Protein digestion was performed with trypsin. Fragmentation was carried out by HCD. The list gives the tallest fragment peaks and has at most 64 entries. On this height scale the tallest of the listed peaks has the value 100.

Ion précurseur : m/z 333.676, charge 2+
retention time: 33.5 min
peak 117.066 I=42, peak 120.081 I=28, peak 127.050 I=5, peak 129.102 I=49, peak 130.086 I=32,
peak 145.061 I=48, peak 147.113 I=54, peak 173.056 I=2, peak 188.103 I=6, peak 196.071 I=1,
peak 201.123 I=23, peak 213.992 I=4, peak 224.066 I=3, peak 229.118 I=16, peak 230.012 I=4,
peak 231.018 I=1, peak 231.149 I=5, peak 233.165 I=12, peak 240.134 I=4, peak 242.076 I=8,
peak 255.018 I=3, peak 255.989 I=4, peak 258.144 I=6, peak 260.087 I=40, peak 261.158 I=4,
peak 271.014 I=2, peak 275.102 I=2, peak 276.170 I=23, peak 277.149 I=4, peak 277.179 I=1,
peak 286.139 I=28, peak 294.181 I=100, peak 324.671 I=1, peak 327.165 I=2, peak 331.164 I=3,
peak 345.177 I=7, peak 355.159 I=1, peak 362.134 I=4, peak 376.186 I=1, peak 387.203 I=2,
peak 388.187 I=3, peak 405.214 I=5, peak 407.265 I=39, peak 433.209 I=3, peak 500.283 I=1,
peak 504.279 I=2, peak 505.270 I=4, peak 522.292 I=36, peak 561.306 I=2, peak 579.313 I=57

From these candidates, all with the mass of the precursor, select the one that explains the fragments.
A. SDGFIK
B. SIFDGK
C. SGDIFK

The answer is C.

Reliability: almost certain
Annotated peaks:
117.066 a2+
120.081 immonium F
127.050 b2-H2O+
129.102 y1-H2O+
130.086 y1-NH3+
145.061 b2+
147.113 y1+
173.056 int. GD
201.123 int. DI-CO
229.118 int. DI
233.165 int. IF-CO
242.076 b3-H2O+
260.087 b3+
261.158 int. IF
276.170 y2-H2O+
286.139 int. GDI
294.181 y2+
324.671 parent-H2O++
355.159 b4-H2O+
376.186 int. DIF
407.265 y3+
433.209 int. GDIF
504.279 y4-H2O+
505.270 y4-NH3+
522.292 y4+
561.306 y5-H2O+
579.313 y5+